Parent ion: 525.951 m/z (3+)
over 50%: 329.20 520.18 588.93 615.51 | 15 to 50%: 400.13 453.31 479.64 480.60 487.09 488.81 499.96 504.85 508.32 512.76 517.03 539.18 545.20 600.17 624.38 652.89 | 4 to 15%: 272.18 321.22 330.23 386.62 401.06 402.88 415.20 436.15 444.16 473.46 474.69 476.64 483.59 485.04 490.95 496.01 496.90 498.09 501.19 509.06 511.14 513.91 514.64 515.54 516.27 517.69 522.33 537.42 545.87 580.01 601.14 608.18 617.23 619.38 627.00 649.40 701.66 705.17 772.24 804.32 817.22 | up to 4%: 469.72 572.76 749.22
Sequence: [TMT6plex]-C[Carbamidomethyl]DTVVTAISAGPR - very high, 99%
PTMs: a TMT 6/10/11-plex tag on the N-terminus and carbamidomethylation on C1
Elemental formula: C63[13C]4H115N18[15N]O22S
Theoretical neutral mass: 1574.8289 Da
Bonds covered: 8 of 12
Source protein: Probable arginine--tRNA ligase, mitochondrial (Rars2, Q3U186)
Order not shown by the fragments: C1-V4, P12-R13
Interpreted peaks:
- y3, 329.20
- y8²⁺, 386.62
- y4, 400.13
- y4 isotope, 401.06
- y9²⁺, 436.15
- b6-H2O²⁺, 444.16
- b6²⁺, 453.31
- y10-H2O²⁺, 476.64
- b7-H2O²⁺, 479.64
- y5, 487.09
- b7²⁺, 488.81
- parent-H2O³⁺, 520.18
- b8²⁺, 545.20
- b9²⁺, 588.93
- y6, 600.17
- y6 isotope, 601.14
- b10²⁺, 624.38
- b11²⁺, 652.89
- b4, 705.17
- y8, 772.24
- b5, 804.32

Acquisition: Organism: Mus musculus. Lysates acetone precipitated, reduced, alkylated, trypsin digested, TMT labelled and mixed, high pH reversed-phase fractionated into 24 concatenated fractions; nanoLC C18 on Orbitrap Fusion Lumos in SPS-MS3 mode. Digestion: trypsin. The technique used to fragment the peptides was CID. Low-resolution MS/MS; allow 0.5 m/z on fragment masses.